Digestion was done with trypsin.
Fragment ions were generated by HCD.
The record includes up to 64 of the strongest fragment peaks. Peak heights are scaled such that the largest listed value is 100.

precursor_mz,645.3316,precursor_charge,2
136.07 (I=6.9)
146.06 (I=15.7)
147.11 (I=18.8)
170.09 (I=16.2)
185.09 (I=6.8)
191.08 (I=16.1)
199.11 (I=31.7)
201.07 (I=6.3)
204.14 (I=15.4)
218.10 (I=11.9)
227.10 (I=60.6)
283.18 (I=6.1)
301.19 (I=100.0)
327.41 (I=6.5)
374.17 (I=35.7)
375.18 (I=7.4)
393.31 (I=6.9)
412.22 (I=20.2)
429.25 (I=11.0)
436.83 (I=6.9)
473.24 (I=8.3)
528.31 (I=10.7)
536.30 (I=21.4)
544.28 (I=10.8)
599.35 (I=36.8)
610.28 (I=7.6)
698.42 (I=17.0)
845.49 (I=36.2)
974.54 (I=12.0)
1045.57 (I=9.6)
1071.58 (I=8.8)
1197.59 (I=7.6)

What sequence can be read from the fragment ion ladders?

The precursor m/z of 645.3316 at charge 2+ translates to a neutral mass of 1288.649 Da.

The y ladder begins at 19.018 (water plus a proton) and is read from the C-terminus:
y1 147.11: +128.09 = K
y2 204.14: +57.03 = G
y3 301.19: +97.05 = P
y4 429.25: +128.06 = Q
y5 528.31: +99.06 = V
y6 599.35: +71.04 = A
y7 698.42: +99.07 = V
y8 845.49: +147.07 = F
y9 974.54: +129.05 = E
y10 1071.58: +97.04 = P
From: last y ion; to: whole peptide (MH+); difference: 218.08 = a gap (could be A + M(+15.99), or M + S, in either order)

Result: [gap 218.08]PEFVAVQPGK, incomplete where a mass is shown.

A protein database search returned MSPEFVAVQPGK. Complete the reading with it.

218.08 Da is MS, whose residues add up to 218.073.
The whole peptide comes to 1288.649 Da, against 1288.649 measured.

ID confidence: firm, 99%
Ion assignments: y3 (301.19), int(PE) (227.10), y6 (599.35), y8 (845.49), int(PEF) (374.17), int(PE-CO) (199.11), y10^2 (536.30), y4-NH3 (412.22), y1 (147.11), y7 (698.42), a2 (191.08), y2 (204.14), y9 (974.54), y4 (429.25), int(PEFVA) (544.28), y5 (528.31), y10 (1071.58), int(PEFV) (473.24), int(SP) (185.09), b2-H2O (201.07), y3-H2O (283.18)